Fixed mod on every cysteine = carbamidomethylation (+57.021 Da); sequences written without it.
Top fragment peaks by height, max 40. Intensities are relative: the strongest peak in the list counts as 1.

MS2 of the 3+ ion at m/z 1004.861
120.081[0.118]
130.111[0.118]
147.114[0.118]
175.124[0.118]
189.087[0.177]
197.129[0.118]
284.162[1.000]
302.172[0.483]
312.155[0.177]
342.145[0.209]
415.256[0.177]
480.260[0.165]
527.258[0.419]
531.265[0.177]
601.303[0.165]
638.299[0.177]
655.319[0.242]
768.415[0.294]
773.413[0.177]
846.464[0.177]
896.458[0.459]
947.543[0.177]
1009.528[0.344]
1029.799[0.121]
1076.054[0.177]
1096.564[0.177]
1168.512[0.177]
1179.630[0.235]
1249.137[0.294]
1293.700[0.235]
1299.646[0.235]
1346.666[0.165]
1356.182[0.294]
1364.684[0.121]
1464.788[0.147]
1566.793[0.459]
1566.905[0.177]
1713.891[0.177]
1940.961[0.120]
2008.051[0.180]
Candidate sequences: {"STLITDGSSPINLFTTANGLLGALQGKGHE": "90%"}
PTMs: none; Theoretical neutral mass: 3011.5564 Da; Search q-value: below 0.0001; Measured neutral mass: 3011.561 Da; Order taken from the database: S1-T2, D6-L13, T15-A17, G19-L20, G22-A23, G26-K27, G28-E30
Fragment annotation:
120.081 immonium F
189.087 b2
284.162 b3-H2O
302.172 b3
342.145 y3
415.256 b4
527.258 y5
638.299 y6-NH3
655.319 y6
768.415 y7
896.458 y9
1009.528 y10
1179.630 y12
1249.137 y25++
1293.700 y13
1299.646 y26++
1356.182 y27++
1566.793 y16
1713.891 y17

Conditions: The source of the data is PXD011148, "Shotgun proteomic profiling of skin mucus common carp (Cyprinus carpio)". Sample species: Cyprinus carpio. Sample details: material: skin mucus; treatment: non-exposed control; group: non-exposed control. Cleaved with trypsin. For these measurements the instrument was TripleTOF 5600.